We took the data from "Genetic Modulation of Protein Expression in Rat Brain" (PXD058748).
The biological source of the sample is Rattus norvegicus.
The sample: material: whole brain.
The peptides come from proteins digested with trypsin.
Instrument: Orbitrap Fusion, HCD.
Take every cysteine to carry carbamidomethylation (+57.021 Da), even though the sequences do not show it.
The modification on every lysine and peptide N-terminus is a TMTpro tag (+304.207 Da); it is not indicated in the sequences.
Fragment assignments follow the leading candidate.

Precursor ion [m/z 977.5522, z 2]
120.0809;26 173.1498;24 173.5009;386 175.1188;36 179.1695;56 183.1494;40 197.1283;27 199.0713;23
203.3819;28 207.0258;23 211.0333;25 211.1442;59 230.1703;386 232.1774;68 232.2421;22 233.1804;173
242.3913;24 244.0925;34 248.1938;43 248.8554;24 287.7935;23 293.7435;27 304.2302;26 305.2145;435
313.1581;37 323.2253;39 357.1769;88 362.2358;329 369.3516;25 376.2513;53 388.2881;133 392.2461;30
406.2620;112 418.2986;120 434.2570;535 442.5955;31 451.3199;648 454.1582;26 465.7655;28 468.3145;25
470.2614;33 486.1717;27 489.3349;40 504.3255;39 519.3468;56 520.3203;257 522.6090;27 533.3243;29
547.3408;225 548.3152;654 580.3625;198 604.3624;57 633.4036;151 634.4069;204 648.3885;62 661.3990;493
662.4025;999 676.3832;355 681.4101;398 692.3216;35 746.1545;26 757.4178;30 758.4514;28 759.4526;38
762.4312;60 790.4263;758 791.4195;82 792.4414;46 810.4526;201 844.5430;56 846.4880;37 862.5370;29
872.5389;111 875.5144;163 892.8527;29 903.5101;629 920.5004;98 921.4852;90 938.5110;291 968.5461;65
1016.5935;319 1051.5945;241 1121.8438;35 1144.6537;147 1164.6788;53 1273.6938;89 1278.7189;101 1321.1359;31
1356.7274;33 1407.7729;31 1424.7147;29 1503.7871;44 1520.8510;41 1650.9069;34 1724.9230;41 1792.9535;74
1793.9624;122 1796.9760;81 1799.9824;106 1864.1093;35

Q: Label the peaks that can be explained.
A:
m/z 451.3199: y1+ +K
m/z 580.3625: y2+ +E
m/z 681.4101: y3+ +T
m/z 810.4526: y4+ +E
m/z 938.5110: y5+ +Q
m/z 1051.5945: y6+ +I
m/z 1164.6788: y7+ +I
m/z 1278.7189: y8+ +N
m/z 1407.7729: y9+ +E
m/z 1520.8510: y10+ +L
m/z 434.2570: b1+ +E
m/z 547.3408: b2+ +L
m/z 676.3832: b3+ +E
m/z 790.4263: b4+ +N
m/z 903.5101: b5+ +I
m/z 1016.5935: b6+ +I
m/z 1144.6537: b7+ +Q
m/z 1273.6938: b8+ +E
m/z 1503.7871: b10+ +TE
m/z 792.4414: y4-H2O+
m/z 920.5004: y5-H2O+
m/z 921.4852: y5-NH3+
m/z 1356.7274: b9-H2O+
m/z 406.2620: a1+
m/z 519.3468: a2+
m/z 648.3885: a3+
m/z 762.4312: a4+
m/z 875.5144: a5+
m/z 968.5461: precursor-H2O++
m/z 244.0925: internal EN
m/z 357.1769: internal LEN
m/z 470.2614: internal LENI
m/z 305.2145: whole tag

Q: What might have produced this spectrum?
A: ELENIIQETEK - very high, 99%

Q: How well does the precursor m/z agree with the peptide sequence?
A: The calculated m/z equals 977.5531; accordingly, the error equals -0.9 ppm.

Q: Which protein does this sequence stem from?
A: Protein OS-9 (Os9, Q5RKH6), residues 462 to 472; the same sequence is also encoded elsewhere (other genes: 1).

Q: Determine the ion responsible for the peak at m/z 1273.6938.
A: m/z 1273.6938: b8+, the first 8 residues (ELENIIQE), charge 1+.